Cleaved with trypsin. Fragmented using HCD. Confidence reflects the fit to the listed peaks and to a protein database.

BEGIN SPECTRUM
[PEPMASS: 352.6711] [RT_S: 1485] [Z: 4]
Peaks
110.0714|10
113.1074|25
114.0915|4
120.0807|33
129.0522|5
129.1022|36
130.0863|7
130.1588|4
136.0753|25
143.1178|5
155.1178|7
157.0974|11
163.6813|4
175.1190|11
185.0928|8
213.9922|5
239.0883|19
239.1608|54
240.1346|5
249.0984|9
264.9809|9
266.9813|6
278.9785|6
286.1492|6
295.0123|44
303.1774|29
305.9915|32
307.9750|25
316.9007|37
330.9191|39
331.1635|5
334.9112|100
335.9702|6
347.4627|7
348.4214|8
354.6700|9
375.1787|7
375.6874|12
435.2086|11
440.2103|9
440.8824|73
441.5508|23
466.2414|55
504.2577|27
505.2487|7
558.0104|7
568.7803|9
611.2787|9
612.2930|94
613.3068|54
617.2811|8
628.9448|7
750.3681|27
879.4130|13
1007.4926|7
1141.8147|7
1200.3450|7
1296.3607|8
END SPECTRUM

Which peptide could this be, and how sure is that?
SPSEKEHFYQR
P(correct): 0.99

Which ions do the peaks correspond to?
175.12 is y1 +R, 303.18 is y2 +Q, 466.24 is y3 +Y, 613.31 is y4 +F, 750.37 is y5 +H, 375.69 is y5^2, 879.41 is y6 +E, 440.21 is y6^2, 504.26 is y7^2 +K, 568.78 is y8^2 +E, 612.29 is y9^2 +S, 440.88 is y10^3 +P, 185.09 is b2 +SP, 617.28 is b10^2, 286.15 is y2-NH3, 157.10 is a2, 110.07 is imm(H), 120.08 is imm(F), 136.08 is imm(Y)

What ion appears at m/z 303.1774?
What appears at m/z 303.1774 is y2, namely the last 2 residues (QR), charge 1+.

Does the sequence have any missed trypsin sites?
The peptide has 1, after K5.

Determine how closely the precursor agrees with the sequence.
m/z calculated: 352.6717. Resulting error: -1.8 ppm.

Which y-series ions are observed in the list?
y1, y2, y3, y4, y5, y6, y7, y8, y9 and y10.